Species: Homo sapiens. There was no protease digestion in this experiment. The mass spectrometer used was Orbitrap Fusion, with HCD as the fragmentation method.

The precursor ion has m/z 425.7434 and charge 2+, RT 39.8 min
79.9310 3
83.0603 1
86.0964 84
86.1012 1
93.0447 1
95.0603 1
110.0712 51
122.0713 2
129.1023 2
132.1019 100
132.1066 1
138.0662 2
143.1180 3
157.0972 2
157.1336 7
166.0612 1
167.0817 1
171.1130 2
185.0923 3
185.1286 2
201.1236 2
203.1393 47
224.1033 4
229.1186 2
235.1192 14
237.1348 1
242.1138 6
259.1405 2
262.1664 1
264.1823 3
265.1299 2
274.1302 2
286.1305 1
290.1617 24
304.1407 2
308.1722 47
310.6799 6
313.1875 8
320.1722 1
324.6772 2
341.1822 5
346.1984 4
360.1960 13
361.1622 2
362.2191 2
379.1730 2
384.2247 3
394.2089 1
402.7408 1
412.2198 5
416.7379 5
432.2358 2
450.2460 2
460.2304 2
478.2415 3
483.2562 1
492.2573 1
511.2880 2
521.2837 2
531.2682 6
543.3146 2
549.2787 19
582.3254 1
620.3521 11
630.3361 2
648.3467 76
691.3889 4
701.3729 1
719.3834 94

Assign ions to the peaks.
L/I immonium	86.0964
H immonium	110.0712
internal GV-CO	129.1023
y1	132.1019
a2	143.1180
internal GV	157.0972
internal PS-H2O	167.0817
b2	171.1130
internal PS	185.0923
y2-H2O	185.1286
y2	203.1393
internal PSG-H2O	224.1033
internal HP	235.1192
internal VH	237.1348
internal PSG	242.1138
b3-H2O	290.1617
b3	308.1722
b7²⁺	324.6772
internal PSGV	341.1822
b8²⁺	360.1960
internal HPSG	379.1730
internal PSGVA	412.2198
precursor-H2O²⁺	416.7379
b5	492.2573
a6	521.2837
b6-H2O	531.2682
y6	543.3146
b6	549.2787
a7	620.3521
b7-H2O	630.3361
b7	648.3467
a8	691.3889
b8-H2O	701.3729
b8	719.3834

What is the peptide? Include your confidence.
AVHPSGVAL (confident)

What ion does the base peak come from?
m/z 132.1019 corresponds to y1, i.e. the last residue (L), charge 1+.

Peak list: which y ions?
y1, y2 and y6.